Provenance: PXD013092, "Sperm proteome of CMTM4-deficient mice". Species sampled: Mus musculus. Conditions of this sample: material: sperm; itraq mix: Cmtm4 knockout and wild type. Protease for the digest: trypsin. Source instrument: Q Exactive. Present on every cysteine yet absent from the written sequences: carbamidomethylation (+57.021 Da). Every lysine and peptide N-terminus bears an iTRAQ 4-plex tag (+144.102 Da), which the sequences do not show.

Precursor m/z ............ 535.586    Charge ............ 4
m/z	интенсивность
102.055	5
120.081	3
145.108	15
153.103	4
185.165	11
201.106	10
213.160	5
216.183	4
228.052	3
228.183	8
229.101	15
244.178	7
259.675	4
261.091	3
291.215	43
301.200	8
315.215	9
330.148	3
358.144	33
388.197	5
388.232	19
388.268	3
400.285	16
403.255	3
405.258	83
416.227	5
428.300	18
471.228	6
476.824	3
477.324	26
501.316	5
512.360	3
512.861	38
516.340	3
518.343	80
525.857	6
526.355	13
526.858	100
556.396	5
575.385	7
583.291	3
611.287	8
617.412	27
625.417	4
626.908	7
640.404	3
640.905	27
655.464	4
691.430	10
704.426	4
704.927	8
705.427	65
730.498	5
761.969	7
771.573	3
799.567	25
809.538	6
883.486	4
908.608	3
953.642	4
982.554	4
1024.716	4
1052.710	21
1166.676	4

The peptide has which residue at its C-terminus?
Lysine, symbol K.

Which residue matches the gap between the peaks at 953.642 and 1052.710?
gap=99.068; residue=valine (V); residue mass=99.068

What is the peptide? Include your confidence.
VAIVKPGVPMEIVLNK
P(correct): 0.99
Alternatives: none found

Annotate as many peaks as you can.
E immonium	102.055
whole tag	145.108
internal IV-CO	185.165
internal PM-CO	201.106
internal IV	213.160
a1	216.183
internal PM	229.101
b1	244.178
y3++	259.675
internal ME	261.091
y1	291.215
b2	315.215
internal PME	358.144
y2-NH3	388.232
b5++	400.285
y2	405.258
b3	428.300
internal PMEI	471.228
b7++	477.324
y3-NH3	501.316
y3	518.343
b8++	526.858
internal AIVK	556.396
b9++	575.385
internal PGVPME	611.287
y4	617.412
b10++	640.905
b11++	705.427
y5	730.498
b12++	761.969
a5	771.573
b5	799.567
b7	953.642
a8	1024.716
b8	1052.710

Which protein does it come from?
Hypoxia up-regulated protein 1 (Hyou1, Q9JKR6), residues 47 to 62.

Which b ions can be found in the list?
b1, b2, b3, b5, b7, b8, b9, b10, b11 and b12.

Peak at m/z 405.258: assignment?
The signal at m/z 405.258 is annotated y2: the last 2 residues (NK), charge 1+.

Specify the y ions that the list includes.
y1, y2, y3, y4 and y5.